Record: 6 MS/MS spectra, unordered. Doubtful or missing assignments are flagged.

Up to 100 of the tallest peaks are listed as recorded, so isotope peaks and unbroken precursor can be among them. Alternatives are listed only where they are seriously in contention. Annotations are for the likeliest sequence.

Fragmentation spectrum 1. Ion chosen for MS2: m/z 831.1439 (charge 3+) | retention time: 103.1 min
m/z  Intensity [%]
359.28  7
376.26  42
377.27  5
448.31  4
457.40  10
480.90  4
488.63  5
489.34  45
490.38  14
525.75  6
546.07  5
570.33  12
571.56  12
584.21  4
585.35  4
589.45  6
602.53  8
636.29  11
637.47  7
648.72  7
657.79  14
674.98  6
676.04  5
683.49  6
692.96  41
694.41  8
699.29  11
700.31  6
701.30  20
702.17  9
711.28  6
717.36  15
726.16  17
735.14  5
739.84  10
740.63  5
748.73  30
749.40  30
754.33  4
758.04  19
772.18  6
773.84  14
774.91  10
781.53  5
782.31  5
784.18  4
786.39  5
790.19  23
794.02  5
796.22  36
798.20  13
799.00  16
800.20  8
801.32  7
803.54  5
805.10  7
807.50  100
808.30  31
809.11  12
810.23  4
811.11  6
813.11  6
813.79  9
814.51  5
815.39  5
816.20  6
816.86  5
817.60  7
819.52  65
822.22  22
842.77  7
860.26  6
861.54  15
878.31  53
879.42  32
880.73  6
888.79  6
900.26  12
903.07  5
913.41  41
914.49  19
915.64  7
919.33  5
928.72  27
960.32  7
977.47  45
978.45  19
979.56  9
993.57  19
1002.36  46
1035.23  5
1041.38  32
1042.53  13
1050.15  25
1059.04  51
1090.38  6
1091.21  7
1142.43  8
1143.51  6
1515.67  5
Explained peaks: {"376.26": "y1+", "489.34": "y2+", "636.29": "y3+", "878.31": "y6+", "977.47": "y7+", "589.45": "y9++", "726.16": "y12++", "570.33": "b3+", "699.29": "b4+", "913.41": "b6+", "1041.38": "b7+", "1142.43": "b8+", "657.79": "b10++", "701.30": "b11++", "758.04": "b12++", "900.26": "b15++", "928.72": "b16++", "1002.36": "b17++", "1059.04": "b18++", "748.73": "b12-H2O++", "457.40": "b6++ or b2+", "807.50": "y5+ or b13++", "377.27": "y1+ 13C", "490.38": "y2+ 13C", "700.31": "b4+ 13C", "879.42": "y6+ 13C", "914.49": "b6+ 13C", "978.45": "y7+ 13C", "1042.53": "b7+ 13C", "1143.51": "b8+ 13C"}
Peptide call: (+229.16)-NLIETIQTN(+0.98)GSLVANGFLK(+229.16) (0.65); (+229.16)-N(+0.98)LIETIQTNGSLVANGFLK(+229.16) (0.10); none of these (0.25)
Positional isomers that this scan does not fully resolve.
Neutral mass: 2490.410 Da

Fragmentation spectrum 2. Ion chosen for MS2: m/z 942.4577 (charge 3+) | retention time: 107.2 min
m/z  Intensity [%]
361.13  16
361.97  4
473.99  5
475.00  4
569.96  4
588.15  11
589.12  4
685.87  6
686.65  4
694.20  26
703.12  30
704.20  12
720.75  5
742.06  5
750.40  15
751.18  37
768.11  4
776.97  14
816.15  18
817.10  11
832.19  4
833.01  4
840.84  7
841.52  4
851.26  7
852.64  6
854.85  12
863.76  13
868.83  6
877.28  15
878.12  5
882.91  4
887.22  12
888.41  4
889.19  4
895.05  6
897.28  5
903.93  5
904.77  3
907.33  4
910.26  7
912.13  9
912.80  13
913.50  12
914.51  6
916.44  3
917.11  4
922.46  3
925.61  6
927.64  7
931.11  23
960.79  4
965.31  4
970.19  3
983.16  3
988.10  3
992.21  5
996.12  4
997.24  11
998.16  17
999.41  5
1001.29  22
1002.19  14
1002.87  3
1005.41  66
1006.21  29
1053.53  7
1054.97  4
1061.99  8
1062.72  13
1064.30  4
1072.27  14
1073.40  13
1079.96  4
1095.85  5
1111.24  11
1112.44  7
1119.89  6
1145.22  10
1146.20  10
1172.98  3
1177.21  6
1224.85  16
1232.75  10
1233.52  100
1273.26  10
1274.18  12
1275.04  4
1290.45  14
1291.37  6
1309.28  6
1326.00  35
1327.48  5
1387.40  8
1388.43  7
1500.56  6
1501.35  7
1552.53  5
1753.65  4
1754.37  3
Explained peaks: {"361.13": "y3+", "473.99": "y4+", "588.15": "y5+", "703.12": "y6+", "816.15": "y7+", "887.22": "y8+", "1001.29": "y9+", "1072.27": "y10+", "1552.53": "y15+", "776.97": "y15++", "840.84": "y16++", "851.26": "b5+", "998.16": "b6+", "1145.22": "b7+", "1273.26": "b8+", "1387.40": "b9+", "694.20": "b9++", "1500.56": "b10+", "751.18": "b10++", "1753.65": "b13+", "877.28": "b13++", "912.80": "b14++", "1005.41": "b16++", "1061.99": "b17++", "1233.52": "b20++", "1290.45": "b21++", "1326.00": "b22++", "361.97": "y3+ 13C", "589.12": "y5+ 13C", "704.20": "y6+ 13C", "817.10": "y7+ 13C", "888.41": "y8+ 13C", "1002.19": "y9+ 13C", "1388.43": "b9+ 13C"}
Peptide call: (+229.16)-IYDDDFFQNLD(-18.01)GVANALDNIDAR (0.85); none of these (0.15)
Theoretical neutral mass: 2824.3507 Da
Mass error: +0.2 ppm
Neutral mass: 2824.351 Da
Stretches of unproven order: I1-D5, D11-V13

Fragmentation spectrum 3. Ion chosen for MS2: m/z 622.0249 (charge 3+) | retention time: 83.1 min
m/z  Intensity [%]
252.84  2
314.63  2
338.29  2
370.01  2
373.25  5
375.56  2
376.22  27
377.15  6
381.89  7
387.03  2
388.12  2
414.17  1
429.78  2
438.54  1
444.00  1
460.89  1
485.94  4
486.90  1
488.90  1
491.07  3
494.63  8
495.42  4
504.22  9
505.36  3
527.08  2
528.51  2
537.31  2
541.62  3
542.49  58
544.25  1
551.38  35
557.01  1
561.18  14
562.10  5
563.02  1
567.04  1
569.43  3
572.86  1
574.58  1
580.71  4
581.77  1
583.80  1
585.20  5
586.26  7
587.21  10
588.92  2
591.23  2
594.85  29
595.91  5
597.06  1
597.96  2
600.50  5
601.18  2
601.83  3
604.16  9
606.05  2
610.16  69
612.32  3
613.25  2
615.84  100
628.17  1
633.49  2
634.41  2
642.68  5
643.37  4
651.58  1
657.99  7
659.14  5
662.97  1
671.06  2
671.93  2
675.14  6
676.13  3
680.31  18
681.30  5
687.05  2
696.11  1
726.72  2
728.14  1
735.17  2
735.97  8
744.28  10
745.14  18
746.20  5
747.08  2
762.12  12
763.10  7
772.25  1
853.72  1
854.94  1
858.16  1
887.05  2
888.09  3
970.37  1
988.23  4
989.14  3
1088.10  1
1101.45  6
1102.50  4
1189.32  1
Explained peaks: {"376.22": "y1+", "504.22": "y2+", "561.18": "y3+", "675.14": "y4+", "762.12": "y5+", "527.08": "b3+", "494.63": "b8++", "1101.45": "b9+", "551.38": "b9++", "594.85": "b10++", "680.31": "b12++", "745.14": "y5-NH3+", "542.49": "b9-H2O++", "615.84": "parent-H2O+++", "377.15": "y1+ 13C", "505.36": "y2+ 13C", "562.10": "y3+ 13C", "676.13": "y4+ 13C", "746.20": "y5-NH3+ 13C", "763.10": "y5+ 13C", "1102.50": "b9+ 13C"}
Peptide call: (+229.16)-LALGSTDTLSNGQK(+229.16) with an M+1 precursor (0.99)
Theoretical neutral mass: 1862.0515 Da
Neutral mass: 1863.053 Da (M+1 peak)
Stretches of unproven order: L1-L3, G4-T8

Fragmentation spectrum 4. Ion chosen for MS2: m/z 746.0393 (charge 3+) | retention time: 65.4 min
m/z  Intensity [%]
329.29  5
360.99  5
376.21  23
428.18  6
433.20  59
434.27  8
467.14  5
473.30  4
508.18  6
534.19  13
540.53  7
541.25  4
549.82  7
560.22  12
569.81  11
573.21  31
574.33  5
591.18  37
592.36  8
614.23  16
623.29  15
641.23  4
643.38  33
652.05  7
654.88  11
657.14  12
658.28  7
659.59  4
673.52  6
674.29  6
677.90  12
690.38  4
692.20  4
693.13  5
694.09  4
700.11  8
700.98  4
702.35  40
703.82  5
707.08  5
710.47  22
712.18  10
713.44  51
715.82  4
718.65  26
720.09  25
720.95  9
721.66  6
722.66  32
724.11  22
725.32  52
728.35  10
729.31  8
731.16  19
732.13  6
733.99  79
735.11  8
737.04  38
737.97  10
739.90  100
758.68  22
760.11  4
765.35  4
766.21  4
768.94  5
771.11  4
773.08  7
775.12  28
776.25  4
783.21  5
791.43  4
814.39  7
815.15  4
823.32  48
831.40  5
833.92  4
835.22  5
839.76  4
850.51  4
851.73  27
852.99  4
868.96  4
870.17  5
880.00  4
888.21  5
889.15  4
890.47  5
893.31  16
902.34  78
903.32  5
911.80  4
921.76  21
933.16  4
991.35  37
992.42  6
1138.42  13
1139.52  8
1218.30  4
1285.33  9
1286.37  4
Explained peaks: {"376.21": "y1+", "433.20": "y2+", "534.19": "y3+", "791.43": "y6+", "549.82": "y8++", "623.29": "y9++", "428.18": "b2+", "835.22": "b5+", "991.35": "b7+", "1138.42": "b8+", "569.81": "b8++", "1285.33": "b9+", "643.38": "b9++", "851.73": "b13++", "902.34": "b14++", "614.23": "y9-H2O++", "893.31": "b14-H2O++", "921.76": "b15-H2O++", "573.21": "b3-H2O+ or y4-H2O+", "591.18": "y4+ or b3+", "720.09": "y5+ or b4+", "758.68": "y12++ or b11++", "823.32": "y13++ or b12++", "739.90": "parent-H2O+++", "434.27": "y2+ 13C", "992.42": "b7+ 13C", "1139.52": "b8+ 13C", "1286.37": "b9+ 13C"}
Peptide call: (+229.16)-VVYEN(+0.98)GVFM(+15.99)C(+57.02)AEGTGK(+229.16) (0.85); none of these (0.15)
Theoretical neutral mass: 2235.0957 Da
Mass error: +0.1 ppm
Neutral mass: 2235.096 Da
Stretches of unproven order: V1-V2, Y3-N5, G6-V7, A11-G13

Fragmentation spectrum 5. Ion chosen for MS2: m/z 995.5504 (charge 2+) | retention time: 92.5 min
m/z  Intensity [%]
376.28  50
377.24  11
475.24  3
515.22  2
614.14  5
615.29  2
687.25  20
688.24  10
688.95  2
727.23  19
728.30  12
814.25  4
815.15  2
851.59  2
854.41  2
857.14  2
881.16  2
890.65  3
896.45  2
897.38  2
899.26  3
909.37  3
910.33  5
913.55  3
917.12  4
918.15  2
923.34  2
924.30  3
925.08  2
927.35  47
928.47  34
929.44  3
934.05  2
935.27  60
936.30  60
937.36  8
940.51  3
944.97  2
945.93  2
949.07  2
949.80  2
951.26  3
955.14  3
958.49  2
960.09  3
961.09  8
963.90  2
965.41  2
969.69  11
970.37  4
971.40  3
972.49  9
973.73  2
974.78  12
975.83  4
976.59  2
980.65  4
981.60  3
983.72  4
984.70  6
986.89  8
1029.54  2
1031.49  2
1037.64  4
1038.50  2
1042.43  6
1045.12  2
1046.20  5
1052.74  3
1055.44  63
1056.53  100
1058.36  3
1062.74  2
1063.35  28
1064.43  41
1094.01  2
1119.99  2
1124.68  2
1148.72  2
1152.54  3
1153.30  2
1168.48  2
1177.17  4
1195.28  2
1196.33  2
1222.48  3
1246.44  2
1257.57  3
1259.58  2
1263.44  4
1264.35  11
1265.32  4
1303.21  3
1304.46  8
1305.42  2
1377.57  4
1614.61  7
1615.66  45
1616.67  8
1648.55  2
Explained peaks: {"376.28": "y1+", "475.24": "y2+", "687.25": "y4+", "935.27": "y6+", "1063.35": "y7+", "1263.44": "y9+", "515.22": "b3+", "614.14": "b4+", "727.23": "b5+", "814.25": "b6+", "927.35": "b7+", "1055.44": "b8+", "1152.54": "b9+", "1614.61": "b13+", "1246.44": "y9-NH3+", "909.37": "b7-H2O+", "377.24": "y1+ 13C", "615.29": "b4+ 13C", "688.24": "y4+ 13C", "815.15": "b6+ 13C", "928.47": "b7+ 13C"}
Peptide call: (+229.16)-LGDVISIQPC(+47.98)PDVK(+229.16) (0.90)
Theoretical neutral mass: 1989.0858 Da
Mass error: +0.2 ppm
Neutral mass: 1989.086 Da
Stretches of unproven order: L1-D3, P11-D12

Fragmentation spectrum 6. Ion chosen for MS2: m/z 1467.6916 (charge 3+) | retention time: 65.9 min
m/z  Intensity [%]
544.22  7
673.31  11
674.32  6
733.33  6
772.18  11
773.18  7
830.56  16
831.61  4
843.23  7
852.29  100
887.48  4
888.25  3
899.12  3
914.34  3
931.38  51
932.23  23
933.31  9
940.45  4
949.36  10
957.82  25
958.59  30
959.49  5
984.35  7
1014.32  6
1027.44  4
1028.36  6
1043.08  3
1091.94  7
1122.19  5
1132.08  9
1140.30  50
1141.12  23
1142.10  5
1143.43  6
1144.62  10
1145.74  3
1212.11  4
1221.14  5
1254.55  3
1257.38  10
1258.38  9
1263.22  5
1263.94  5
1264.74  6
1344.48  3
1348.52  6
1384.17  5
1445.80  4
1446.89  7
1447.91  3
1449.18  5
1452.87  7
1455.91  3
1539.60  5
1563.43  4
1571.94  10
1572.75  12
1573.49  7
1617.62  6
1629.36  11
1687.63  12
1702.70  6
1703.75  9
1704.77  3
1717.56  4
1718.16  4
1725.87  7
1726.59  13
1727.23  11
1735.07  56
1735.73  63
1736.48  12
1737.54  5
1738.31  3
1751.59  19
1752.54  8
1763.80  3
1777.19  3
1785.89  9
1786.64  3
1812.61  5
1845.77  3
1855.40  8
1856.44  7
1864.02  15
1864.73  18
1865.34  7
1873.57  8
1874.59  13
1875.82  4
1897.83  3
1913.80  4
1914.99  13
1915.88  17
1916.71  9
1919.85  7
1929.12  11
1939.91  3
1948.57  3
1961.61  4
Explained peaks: {"733.33": "y5+", "830.56": "y6+", "931.38": "y7+", "852.29": "y15++", "1914.99": "y17+", "957.82": "y17++", "1140.30": "y21++", "1687.63": "y31++", "1751.59": "y33++", "1864.73": "y35++", "1929.12": "y36++", "544.22": "b3+", "673.31": "b4+", "1027.44": "b8+", "1257.38": "b10+", "1344.48": "b11+", "1445.80": "b12+", "1617.62": "b14+", "1874.59": "b16+", "1629.36": "b30++", "1735.73": "b32++", "1785.89": "b33++", "1855.40": "y35-H2O++", "1726.59": "b32-H2O++ or b32-NH3++", "674.32": "b4+ 13C", "831.61": "y6+ 13C", "932.23": "y7+ 13C", "1258.38": "b10+ 13C", "1915.88": "y17+ 13C"}
Peptide call: (+229.16)-QGEEPEGATESTGN(+0.98)QESC(+57.02)PPGIPDTGSASRPDTPGTAQK(+229.16) with an M+1 precursor (0.70); (+229.16)-QGEEPEGATESTGNQESC(+57.02)PPGIPDTGSASRPDTPGTAQK(+229.16) with an M+2 precursor (0.10); (+229.16)-QGEEPEGATESTGNQ(+0.98)ESC(+57.02)PPGIPDTGSASRPDTPGTAQK(+229.16) with an M+1 precursor (0.10)
The extra dalton could be deamidation or an isotope peak.
Neutral mass: 4400.053 Da (M+1 peak)

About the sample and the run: The biological source of the sample is Mus musculus. Peptides were generated by digestion with trypsin. Fragmentation technique: CID. The fragment scans are low resolution (about ±0.5 m/z).